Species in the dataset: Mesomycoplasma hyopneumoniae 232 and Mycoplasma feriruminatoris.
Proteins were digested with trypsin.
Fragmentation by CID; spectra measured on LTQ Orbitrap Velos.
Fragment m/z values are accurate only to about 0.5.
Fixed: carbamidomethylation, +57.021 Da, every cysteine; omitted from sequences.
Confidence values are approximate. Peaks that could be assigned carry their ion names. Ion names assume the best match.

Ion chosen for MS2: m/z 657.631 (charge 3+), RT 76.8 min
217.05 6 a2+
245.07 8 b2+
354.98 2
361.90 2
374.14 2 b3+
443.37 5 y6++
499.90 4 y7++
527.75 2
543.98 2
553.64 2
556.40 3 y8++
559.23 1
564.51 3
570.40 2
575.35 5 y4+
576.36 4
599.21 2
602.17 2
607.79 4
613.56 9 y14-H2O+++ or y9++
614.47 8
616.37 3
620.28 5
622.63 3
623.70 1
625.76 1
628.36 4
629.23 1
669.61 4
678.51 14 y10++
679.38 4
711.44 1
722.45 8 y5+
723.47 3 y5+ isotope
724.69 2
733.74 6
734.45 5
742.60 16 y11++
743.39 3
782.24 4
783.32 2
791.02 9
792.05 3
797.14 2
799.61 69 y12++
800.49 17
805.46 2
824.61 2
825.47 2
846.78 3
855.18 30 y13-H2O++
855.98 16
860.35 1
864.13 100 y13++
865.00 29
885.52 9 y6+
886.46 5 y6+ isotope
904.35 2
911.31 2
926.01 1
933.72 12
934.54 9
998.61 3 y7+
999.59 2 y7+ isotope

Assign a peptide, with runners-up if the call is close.
DEENQEDILYFYQHK
Reliability: firm, 99%

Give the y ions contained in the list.
y4, y5, y6, y7, y8, y10, y11, y12 and y13.